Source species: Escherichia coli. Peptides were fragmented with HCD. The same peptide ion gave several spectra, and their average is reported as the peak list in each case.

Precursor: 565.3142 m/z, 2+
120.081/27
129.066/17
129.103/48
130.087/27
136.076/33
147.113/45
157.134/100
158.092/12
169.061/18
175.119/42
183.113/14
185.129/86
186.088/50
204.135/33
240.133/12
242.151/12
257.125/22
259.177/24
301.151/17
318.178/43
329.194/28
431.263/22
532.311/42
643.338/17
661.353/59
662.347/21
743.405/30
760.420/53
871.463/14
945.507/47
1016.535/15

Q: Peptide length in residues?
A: It has 11 residues.

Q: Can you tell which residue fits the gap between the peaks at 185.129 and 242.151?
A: Here the gap is 57.022, a match for glycine (G) with its residue mass of 57.021.

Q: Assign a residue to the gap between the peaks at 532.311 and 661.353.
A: The gap amounts to 129.042; the matching residue is glutamate (E) at residue mass 129.043.

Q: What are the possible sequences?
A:
  LAGQVETLNGK, 0.99

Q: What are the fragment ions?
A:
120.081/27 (none)
129.066/17 (internal AG)
129.103/48 (y1-H2O)
130.087/27 (y1-NH3)
136.076/33 (none)
147.113/45 (y1)
157.134/100 (a2)
158.092/12 (internal GQ-CO)
169.061/18 (none)
175.119/42 (none)
183.113/14 (none)
185.129/86 (b2)
186.088/50 (internal GQ)
204.135/33 (y2)
240.133/12 (none)
242.151/12 (b3)
257.125/22 (internal AGQ)
259.177/24 (none)
301.151/17 (y3-NH3)
318.178/43 (y3)
329.194/28 (none)
431.263/22 (y4)
532.311/42 (y5)
643.338/17 (y6-H2O)
661.353/59 (y6)
662.347/21 (y6+i)
743.405/30 (none)
760.420/53 (y7)
871.463/14 (none)
945.507/47 (y9)
1016.535/15 (y10)

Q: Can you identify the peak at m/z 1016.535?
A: What appears at m/z 1016.535 is y10, namely the last 10 residues (AGQVETLNGK), charge 1+.